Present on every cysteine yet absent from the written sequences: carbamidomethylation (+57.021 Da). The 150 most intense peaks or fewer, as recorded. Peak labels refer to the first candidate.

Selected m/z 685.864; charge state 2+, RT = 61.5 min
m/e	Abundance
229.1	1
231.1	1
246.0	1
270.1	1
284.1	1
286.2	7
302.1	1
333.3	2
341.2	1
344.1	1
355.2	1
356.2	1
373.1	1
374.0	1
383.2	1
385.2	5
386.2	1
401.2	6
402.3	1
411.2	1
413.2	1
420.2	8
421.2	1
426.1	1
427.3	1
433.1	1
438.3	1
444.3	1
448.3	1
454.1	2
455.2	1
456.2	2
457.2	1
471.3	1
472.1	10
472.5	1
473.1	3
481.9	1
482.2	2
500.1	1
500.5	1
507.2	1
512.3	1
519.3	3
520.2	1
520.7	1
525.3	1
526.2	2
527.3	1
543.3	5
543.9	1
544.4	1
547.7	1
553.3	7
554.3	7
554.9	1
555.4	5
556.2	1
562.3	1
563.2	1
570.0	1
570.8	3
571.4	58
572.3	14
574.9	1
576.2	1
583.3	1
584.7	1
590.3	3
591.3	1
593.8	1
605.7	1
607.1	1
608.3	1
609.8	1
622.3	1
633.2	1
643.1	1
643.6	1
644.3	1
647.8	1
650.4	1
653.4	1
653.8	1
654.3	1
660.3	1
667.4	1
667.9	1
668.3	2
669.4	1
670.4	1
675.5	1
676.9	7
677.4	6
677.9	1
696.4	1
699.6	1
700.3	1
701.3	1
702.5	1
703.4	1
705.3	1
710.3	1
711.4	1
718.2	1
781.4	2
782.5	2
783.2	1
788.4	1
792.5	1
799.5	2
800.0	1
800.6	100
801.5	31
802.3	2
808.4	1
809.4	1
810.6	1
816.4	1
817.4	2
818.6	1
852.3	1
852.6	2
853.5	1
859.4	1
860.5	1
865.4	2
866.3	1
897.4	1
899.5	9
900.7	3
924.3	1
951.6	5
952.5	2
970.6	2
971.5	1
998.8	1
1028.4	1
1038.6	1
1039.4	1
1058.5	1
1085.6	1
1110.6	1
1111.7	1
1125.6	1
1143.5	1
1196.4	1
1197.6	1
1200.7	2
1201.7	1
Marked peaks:
420.2 y4
519.3 y5
590.3 y6
800.6 y8
899.5 y9
286.2 b3
401.2 b4
472.1 b5
571.4 b6
668.3 b7
781.4 b8
951.6 b10
454.1 b5-H2O
553.3 b6-H2O
554.3 b6-NH3
676.9 precursor-H2O^2+
402.3 b4 isotope
421.2 y4 isotope
455.2 b5-H2O isotope
520.2 y5 isotope
591.3 y6 isotope
669.4 b7 isotope
801.5 y8 isotope
900.7 y9 isotope
Candidate: VADDAVPIAVSSAR
Confidence: 0.99
PTMs: none; Species: Prymnesium parvum; Neutral mass: 1369.713 Da

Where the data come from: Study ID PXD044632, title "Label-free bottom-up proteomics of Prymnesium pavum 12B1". Organism(s): Prymnesium parvum. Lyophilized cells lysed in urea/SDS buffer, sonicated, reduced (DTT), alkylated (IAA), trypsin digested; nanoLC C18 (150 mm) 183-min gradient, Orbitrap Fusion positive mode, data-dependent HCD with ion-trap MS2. Sample details: strain: 12B1; material: lyophilized cell pellet; extract: tryptic peptides (urea/SDS lysate). Proteins were subjected to digestion with trypsin. Peptides were fragmented with CID and the spectra were recorded on Orbitrap Fusion. Fragment tolerance: 0.5 m/z.